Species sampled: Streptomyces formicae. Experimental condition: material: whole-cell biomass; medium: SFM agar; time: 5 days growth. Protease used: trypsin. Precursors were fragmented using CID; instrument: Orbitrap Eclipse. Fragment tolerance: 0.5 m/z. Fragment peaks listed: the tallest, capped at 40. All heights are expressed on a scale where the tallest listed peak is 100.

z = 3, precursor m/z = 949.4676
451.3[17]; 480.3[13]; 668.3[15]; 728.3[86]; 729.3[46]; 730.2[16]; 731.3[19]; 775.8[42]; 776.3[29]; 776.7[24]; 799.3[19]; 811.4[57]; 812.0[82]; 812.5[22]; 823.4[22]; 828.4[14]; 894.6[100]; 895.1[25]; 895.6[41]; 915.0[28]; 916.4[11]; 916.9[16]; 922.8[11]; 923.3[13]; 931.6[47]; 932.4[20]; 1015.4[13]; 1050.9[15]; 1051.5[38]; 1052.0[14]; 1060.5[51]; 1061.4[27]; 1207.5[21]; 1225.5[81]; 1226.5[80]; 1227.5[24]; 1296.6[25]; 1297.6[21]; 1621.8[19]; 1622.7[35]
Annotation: 728.3 = y6+, 799.3 = y7+ +A, 1015.4 = y9+ +ES, 1225.5 = y11+ +PI, 1296.6 = y12+ +A, 823.4 = b4+, 894.6 = b5+ +A, 775.8 = b13++, 1621.8 = b14+ +A, 811.4 = b14++, 916.9 = b16++ +PI, 1207.5 = y11-H2O+, 731.3 = b12-H2O++, 1050.9 = b19-H2O++, 1060.5 = b19++ or b7-H2O+, 729.3 = y6+ iso1, 1297.6 = y12+ iso1
Best hit: (+304.21)-LEIYAPSGAESGAAPIESAPTC(+57.02)GFF
Reliability: fairly high
Theoretical neutral mass: 2845.3805 Da
Error: +0.2 ppm
Bond coverage: 7 of 24
Source protein: VOC domain-containing protein (KY5_2772c, A0A291Q7M4)
Precursor neutral mass: 2845.381 Da